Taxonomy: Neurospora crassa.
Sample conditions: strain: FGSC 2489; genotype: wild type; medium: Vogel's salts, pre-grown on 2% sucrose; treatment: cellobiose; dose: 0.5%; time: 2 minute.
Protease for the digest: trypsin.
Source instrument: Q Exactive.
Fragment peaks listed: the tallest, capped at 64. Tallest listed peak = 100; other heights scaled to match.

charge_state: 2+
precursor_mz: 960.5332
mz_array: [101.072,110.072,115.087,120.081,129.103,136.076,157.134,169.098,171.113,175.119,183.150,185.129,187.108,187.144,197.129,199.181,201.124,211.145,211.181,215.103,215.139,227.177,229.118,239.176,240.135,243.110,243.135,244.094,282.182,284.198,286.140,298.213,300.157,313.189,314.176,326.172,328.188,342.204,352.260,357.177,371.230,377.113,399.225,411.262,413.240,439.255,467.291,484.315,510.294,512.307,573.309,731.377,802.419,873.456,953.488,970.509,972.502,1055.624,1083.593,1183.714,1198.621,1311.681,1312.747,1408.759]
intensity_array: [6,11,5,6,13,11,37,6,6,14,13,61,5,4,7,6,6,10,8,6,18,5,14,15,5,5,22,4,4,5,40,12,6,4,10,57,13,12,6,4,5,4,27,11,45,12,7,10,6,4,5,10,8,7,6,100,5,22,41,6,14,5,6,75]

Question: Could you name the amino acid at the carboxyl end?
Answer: R (arginine).

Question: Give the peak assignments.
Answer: y11 at 970.509 | y15 at 1408.759 | b2 at 185.129 | PLD internal at 326.172 | b4 at 413.240 | y12 at 1083.593 | a2 at 157.134 | ID internal at 229.118 | y1 at 175.119 | y13 at 1198.621 | IDV internal at 328.188 | PL-28 internal at 183.150 | LID internal at 342.204 | PLDL internal at 439.255 | b3 at 298.213 | y8 at 731.377 | a5 at 484.315 | PL internal at 211.145 | y9 at 802.419 | y10 at 873.456 | VP internal at 197.129 | DV internal at 215.103 | y11-17 at 953.488 | PA internal at 169.098 | LI-28 internal at 199.181 | ID-28 internal at 201.124 | LI internal at 227.177 | PAA internal at 240.135 | DV-28 internal at 187.108 | ANG internal at 243.110 | y6 at 573.309 | LPA internal at 282.182 | b5 at 512.307

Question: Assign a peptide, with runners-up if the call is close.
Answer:
#1 ALIDVPLDLPAASAANGGVR, probability 0.99

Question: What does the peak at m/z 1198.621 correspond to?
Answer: m/z 1198.621, ion y13, the last 13 residues (DLPAASAANGGVR), charge 1+.